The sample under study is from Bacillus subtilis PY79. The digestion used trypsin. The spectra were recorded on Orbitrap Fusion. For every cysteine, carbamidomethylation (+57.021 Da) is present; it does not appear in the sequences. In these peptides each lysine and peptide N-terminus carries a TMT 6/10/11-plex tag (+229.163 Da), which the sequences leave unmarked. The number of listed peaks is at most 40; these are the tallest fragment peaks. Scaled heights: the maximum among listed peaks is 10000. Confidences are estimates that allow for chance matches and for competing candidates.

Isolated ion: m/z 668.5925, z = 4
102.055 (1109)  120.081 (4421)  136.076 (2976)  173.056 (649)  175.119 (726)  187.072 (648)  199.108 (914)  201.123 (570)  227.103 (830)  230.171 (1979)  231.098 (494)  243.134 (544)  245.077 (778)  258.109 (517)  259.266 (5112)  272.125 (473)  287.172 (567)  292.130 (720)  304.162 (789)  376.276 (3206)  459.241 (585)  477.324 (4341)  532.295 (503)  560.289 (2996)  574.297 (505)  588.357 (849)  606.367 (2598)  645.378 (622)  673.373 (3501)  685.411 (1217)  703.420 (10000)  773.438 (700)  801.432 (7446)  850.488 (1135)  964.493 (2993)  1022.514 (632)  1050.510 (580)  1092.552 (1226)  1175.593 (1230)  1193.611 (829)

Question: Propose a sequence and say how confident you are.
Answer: DNTLQYQTEAADELFPETK, probability 99%

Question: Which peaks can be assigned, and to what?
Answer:
y4: 703.420
b5: 801.432
imm. F: 120.081
y2: 477.324
b4: 673.373
y1: 376.276
b3: 560.289
b6: 964.493
imm. Y: 136.076
y3: 606.367
intact tag: 230.171
b8-H2O: 1175.593
b7: 1092.552
y4-H2O: 685.411
y5: 850.488
imm. E: 102.055
internal-PE-CO: 199.108
y3-H2O: 588.357
internal-PE: 227.103
b8: 1193.611
internal-DE: 245.077
internal-QY: 292.130
a5: 773.438
internal-AD: 187.072
a4: 645.378
b2: 459.241
internal-EL: 243.134
internal-AAD: 258.109
a3: 532.295
internal-TE: 231.098
internal-EAA: 272.125

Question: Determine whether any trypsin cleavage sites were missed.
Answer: None.

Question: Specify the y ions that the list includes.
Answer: y1, y2, y3, y4 and y5.

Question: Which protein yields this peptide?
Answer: Uncharacterized membrane protein YndM (yndM, O31816), residues 156 to 174.